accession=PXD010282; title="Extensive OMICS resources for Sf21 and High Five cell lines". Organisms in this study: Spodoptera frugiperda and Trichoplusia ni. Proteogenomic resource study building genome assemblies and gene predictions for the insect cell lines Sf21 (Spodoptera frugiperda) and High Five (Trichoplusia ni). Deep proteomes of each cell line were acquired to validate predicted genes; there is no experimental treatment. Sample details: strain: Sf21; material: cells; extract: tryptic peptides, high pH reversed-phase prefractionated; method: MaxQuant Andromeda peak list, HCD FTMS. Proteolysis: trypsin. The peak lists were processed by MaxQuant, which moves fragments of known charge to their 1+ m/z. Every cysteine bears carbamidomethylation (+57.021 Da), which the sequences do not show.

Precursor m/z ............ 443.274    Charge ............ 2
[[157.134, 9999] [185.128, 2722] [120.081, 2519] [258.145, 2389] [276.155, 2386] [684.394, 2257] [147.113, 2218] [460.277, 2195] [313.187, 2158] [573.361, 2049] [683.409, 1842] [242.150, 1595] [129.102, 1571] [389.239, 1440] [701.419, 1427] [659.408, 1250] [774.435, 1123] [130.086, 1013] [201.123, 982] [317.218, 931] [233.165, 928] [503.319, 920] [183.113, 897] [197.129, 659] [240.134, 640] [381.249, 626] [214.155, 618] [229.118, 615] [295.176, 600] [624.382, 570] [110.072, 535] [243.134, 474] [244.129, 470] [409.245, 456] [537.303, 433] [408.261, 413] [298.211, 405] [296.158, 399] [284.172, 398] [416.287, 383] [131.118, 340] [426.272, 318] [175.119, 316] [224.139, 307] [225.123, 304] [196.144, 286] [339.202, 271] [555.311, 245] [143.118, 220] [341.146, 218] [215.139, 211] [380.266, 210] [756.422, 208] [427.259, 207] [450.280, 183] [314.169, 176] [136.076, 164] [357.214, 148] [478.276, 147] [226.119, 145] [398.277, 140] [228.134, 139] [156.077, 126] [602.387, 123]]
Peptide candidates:
1. ALQLAIEK (99%)
Share of listed intensity explained: 69%; Bond coverage: 6 of 7; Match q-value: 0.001; Order not fixed by the main ion series: A1-L2
Marked peaks:
| m/z | ion |
|---|---|
| 157.134 | a2 |
| 185.128 | b2 |
| 258.145 | y2-H2O |
| 276.155 | y2 |
| 684.394 | y6-NH3 |
| 147.113 | y1 |
| 460.277 | y4 |
| 313.187 | b3 |
| 573.361 | y5 |
| 683.409 | y6-H2O |
| 242.150 | LQ internal |
| 129.102 | y1-H2O |
| 389.239 | y3 |
| 701.419 | y6 |
| 130.086 | y1-NH3 |
| 214.155 | LQ-CO internal |
| 295.176 | b3-H2O |
| 243.134 | IE internal |
| 409.245 | b4-NH3 |
| 408.261 | b4-H2O |
| 298.211 | LAI internal |
| 296.158 | b3-NH3 |
| 426.272 | b4 |
| 225.123 | IE-H2O internal |
| 215.139 | IE-CO internal |
| 314.169 | AIE internal |
| 398.277 | a4 |